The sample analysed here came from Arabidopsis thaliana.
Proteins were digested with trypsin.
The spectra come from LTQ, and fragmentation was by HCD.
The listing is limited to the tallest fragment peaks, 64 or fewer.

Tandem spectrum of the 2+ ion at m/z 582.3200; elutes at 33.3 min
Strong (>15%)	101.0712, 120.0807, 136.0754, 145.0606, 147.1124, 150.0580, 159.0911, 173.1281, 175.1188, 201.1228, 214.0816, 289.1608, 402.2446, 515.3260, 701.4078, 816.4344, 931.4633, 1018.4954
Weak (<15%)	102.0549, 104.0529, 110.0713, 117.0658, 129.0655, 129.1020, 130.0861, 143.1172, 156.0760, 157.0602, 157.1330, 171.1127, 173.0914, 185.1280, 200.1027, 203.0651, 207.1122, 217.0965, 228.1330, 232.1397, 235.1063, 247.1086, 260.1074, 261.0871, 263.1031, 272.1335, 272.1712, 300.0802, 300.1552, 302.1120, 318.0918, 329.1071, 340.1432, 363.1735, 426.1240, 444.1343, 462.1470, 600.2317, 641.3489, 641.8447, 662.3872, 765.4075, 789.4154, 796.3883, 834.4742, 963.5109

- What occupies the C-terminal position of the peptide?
  K (lysine).

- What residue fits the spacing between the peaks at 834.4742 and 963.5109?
  gap=129.0367; residue=glutamate (E); residue mass=129.0426

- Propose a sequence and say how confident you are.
  SLEATFPGTIK, firm, 99%

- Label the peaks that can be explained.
  102.0549 (imm E), 120.0807 (imm F), 129.1020 (y1-H2O), 130.0861 (y1-NH3), 147.1124 (y1), 173.1281 (a2), 201.1228 (b2), 662.3872 (y6), 834.4742 (y8), 963.5109 (y9)
Probable second peptide in the scan: GSSDDWLIGGR [z=2] - 145.0606 (b2), 175.1188 (y1), 232.1397 (y2), 289.1608 (y3), 402.2446 (y4), 462.1470 (b5), 515.3260 (y5), 701.4078 (y6), 816.4344 (y7), 931.4633 (y8), 1018.4954 (y9)